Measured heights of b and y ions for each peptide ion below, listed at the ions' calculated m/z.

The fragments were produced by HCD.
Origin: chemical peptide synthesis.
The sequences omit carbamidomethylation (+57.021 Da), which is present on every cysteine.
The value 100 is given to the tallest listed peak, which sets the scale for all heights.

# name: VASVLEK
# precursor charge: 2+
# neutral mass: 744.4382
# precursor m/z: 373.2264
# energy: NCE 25
m/z (Th)	RelativeIntensity (%)	ion
147.113	8	y1
171.113	34	b2
258.145	10	b3
276.155	12	y2
323.692	1	y6^2+
389.239	19	y3
488.308	7	y4
575.340	100	y5
646.377	90	y6

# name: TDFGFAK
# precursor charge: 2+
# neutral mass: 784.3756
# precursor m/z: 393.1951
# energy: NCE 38
m/z (Th)	RelativeIntensity (%)	ion
147.113	71	y1
217.082	32	b2
218.150	100	y2
365.218	30	y3
422.240	58	y4
569.308	36	y5
684.335	14	y6

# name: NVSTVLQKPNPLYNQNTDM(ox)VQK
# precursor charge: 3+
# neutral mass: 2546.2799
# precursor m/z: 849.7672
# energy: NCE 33
m/z (Th)	RelativeIntensity (%)	ion
147.113	11	y1
214.119	100	b2
275.171	17	y2
301.151	13	b3
402.198	6	b4
501.267	6	b5
521.275	16	y4
614.351	5	b6
636.302	8	y5
733.851	7	y12^2+
737.350	10	y6
742.409	3	b7
839.399	4	y14^2+
851.393	16	y7
870.504	2	b8
903.446	10	y15^2+
967.475	3	y16^2+
979.451	7	y8
1024.017	6	y17^2+
1073.552	3	y18^2+
1081.600	7	b10
1093.494	19	y9
1167.592	9	y20^2+
1256.558	15	y10
1369.642	2	y11
1466.694	6	y12
1677.790	13	y14

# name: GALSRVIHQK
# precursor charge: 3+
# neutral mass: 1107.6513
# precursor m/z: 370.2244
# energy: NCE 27
m/z (Th)	RelativeIntensity (%)	ion
129.066	14	b2
147.113	4	y1
206.619	1	y3^2+
242.150	1	b3
243.145	1	b5^2+
263.161	1	y4^2+
275.171	6	y2
292.679	1	b6^2+
329.182	1	b4
390.746	2	y6^2+
412.230	7	y3
417.751	12	b8^2+
434.262	49	y7^2+
485.283	2	b5
490.804	100	y8^2+
525.314	1	y4
526.322	4	y9^2+
584.352	2	b6
624.383	1	y5
697.436	1	b7
834.494	3	b8
867.516	1	y7

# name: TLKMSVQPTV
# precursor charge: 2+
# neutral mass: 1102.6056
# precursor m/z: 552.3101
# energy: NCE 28
m/z (Th)	RelativeIntensity (%)	ion
118.086	7	y1
215.139	10	b2
219.134	15	y2
316.187	100	y3
330.691	1	b6^2+
343.234	3	b3
394.720	12	b7^2+
443.247	3	b8^2+
444.245	5	y4
445.244	2	y8^2+
474.274	8	b4
493.771	7	b9^2+
543.314	17	y5
561.307	5	b5
660.375	15	b6
788.433	58	b7
885.486	1	b8
889.481	14	y8
986.534	3	b9
1002.565	1	y9

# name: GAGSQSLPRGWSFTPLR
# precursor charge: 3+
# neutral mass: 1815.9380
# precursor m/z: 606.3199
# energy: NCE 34
m/z (Th)	RelativeIntensity (%)	ion
129.066	15	b2
175.119	12	y1
186.087	6	b3
193.132	1	y3^2+
243.655	1	y4^2+
273.119	6	b4
288.203	1	y2
385.256	9	y3
401.178	1	b5
486.303	6	y4
488.210	1	b6
560.307	3	y9^2+
601.294	1	b7
608.833	56	y10^2+
633.372	5	y5
665.375	24	y11^2+
708.891	100	y12^2+
720.404	7	y6
772.920	41	y13^2+
816.436	17	y14^2+
844.947	54	y15^2+
854.448	1	b9
880.466	1	y16^2+
906.483	1	y7
911.469	1	b10
963.505	5	y8

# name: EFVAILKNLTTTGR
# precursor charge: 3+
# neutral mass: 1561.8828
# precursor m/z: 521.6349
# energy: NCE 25
m/z (Th)	RelativeIntensity (%)	ion
167.098	1	y3^2+
175.119	1	y1
217.622	2	y4^2+
232.140	3	y2
268.145	3	y5^2+
277.118	19	b2
324.687	1	y6^2+
333.188	9	y3
376.187	5	b3
381.709	1	y7^2+
434.236	41	y4
445.756	17	y8^2+
447.224	3	b4
458.269	1	b8^2+
502.298	50	y9^2+
514.811	1	b9^2+
535.283	36	y5
558.840	40	y10^2+
560.308	2	b5
565.334	1	b10^2+
594.359	100	y11^2+
643.893	58	y12^2+
648.367	6	y6
673.392	1	b6
717.427	3	y13^2+
762.410	15	y7
801.487	1	b7
890.505	4	y8
915.530	2	b8
1003.589	2	y9
1028.614	1	b9

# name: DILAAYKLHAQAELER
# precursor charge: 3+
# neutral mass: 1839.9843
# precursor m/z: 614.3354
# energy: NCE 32
m/z (Th)	RelativeIntensity (%)	ion
175.119	22	y1
229.118	70	b2
304.162	3	y2
342.202	25	b3
413.239	7	b4
417.246	10	y3
477.244	15	y8^2+
484.277	3	b5
513.293	2	b9^2+
533.786	8	y9^2+
546.288	8	y4
548.811	3	b10^2+
597.833	22	y10^2+
617.325	15	y5
648.359	2	b12^2+
679.365	36	y11^2+
714.883	61	y12^2+
745.384	19	y6
750.402	100	y13^2+
806.944	72	y14^2+
816.421	33	y7
888.519	2	b8
953.480	40	y8
1066.564	24	y9
1194.659	3	y10

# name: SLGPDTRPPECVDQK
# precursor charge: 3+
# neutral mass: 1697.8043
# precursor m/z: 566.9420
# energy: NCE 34
m/z (Th)	RelativeIntensity (%)	ion
147.113	26	y1
201.123	100	b2
258.145	64	b3
275.171	35	y2
390.198	13	y3
470.225	9	b5
486.726	3	y8^2+
489.267	23	y4
615.301	70	y10^2+
649.297	8	y5
672.814	52	y11^2+
721.341	26	y12^2+
749.851	97	y13^2+
875.393	4	y7
972.445	28	y8

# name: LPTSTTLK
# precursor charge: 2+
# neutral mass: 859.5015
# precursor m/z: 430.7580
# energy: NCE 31
m/z (Th)	RelativeIntensity (%)	ion
147.113	9	y1
211.144	6	b2
260.197	3	y2
312.192	1	b3
361.245	2	y3
374.216	100	y7^2+
462.292	3	y4
549.324	13	y5
601.319	3	b6
650.372	36	y6
747.425	30	y7